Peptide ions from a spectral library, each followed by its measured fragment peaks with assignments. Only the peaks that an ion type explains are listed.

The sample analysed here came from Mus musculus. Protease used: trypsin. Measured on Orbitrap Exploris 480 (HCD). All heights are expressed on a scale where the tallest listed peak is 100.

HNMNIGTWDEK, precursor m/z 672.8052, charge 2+
110.071 100 Imm-H
129.102 39 y1-H2O
130.086 10 y1-NH3
147.113 28 y1
159.092 7 Imm-W
235.082 8 b2-NH3
252.109 41 b2
258.145 38 y2-H2O
272.161 36 int(IGT)
276.156 26 y2
391.183 12 y3
497.194 8 b4
526.231 9 b9-H2O++
577.260 7 y4
610.278 18 b5
663.804 10 p-H2O++
664.292 20 p-NH3++
667.300 7 b6
735.334 27 y6
962.460 16 y8
1069.452 20 b9
1093.501 34 y9
1198.497 7 b10
1207.537 34 y10
Estimated probability: 0.99

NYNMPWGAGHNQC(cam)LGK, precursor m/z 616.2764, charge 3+
110.071 18 Imm-H
129.102 40 y1-H2O
136.076 38 Imm-Y
147.113 11 y1
204.135 15 y2
250.119 64 a2
256.145 11 int(PW-CO)
261.087 8 b2-NH3
278.114 38 b2
284.140 14 int(PW)
375.130 6 b3-NH3
392.157 16 b3
477.251 7 y4
521.248 15 y10++
606.279 6 int(PWGAGH)
614.289 24 y11++
654.306 10 y12-NH3++
662.815 100 y12++
719.351 13 y6
785.355 12 y14++
913.431 15 y8
984.475 9 y9
1041.490 31 y10
1227.575 9 y11
1324.620 16 y12
Estimated probability: 0.99

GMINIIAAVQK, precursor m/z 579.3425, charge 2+
129.102 100 y1-H2O
130.086 16 y1-NH3
147.113 34 y1
161.074 24 a2
189.069 31 b2
258.144 10 y2-NH3
275.172 17 y2
302.152 8 b3
341.218 9 int(INI)
374.242 11 y3
416.198 12 b4
445.277 16 y4
516.315 42 y5
529.282 9 b5
629.399 72 y6
742.485 31 y7
856.526 55 y8
969.610 12 y9
Estimated probability: 0.99